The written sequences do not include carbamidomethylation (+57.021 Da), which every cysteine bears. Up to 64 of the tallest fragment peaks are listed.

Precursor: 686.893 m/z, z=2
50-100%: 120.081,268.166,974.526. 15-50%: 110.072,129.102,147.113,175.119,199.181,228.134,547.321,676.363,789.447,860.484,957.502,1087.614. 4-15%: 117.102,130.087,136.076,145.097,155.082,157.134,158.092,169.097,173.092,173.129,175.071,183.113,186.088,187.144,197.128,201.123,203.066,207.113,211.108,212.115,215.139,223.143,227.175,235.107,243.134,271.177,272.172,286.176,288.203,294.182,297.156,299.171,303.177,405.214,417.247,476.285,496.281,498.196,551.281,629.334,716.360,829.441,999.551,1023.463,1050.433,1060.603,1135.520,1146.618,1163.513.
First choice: ATLINAIEASTIR
Conf.: 99%
Not ruled out: none in contention
Intensity explained: 61%; Observed mass: 1371.771 Da; Order not shown by the fragments: A1-T2, S10-T11
Peak assignments: y(9) 974.526, b(3)-H2O 268.166, y(6) 676.363, y(7) 789.447, y(8) 860.484, y(1) 175.119, y(10) 1087.614, y(5) 547.321, internal IN 228.134, internal LI-CO 199.181, y(9)-NH3 957.502, internal TL 215.139, b(2) 173.092, internal TL-CO 187.144, b(2)-H2O 155.082, b(3) 286.176, internal INA 299.171, y(2) 288.203, y(4) 476.285, internal TL-H2O 197.128, y(1)-NH3 158.092, internal IE 243.134, a(2) 145.097, internal LI 227.175, internal NA 186.088, b(5)-NH3 496.281, y(2)-NH3 271.177

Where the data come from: Species in the dataset: Spodoptera frugiperda and Trichoplusia ni. Recorded for this sample: strain: Sf21; material: cells; extract: tryptic peptides, high pH reversed-phase prefractionated; method: MaxQuant Andromeda peak list, HCD FTMS. Protein cleavage by trypsin. Note that fragments of known charge are reported as if singly charged.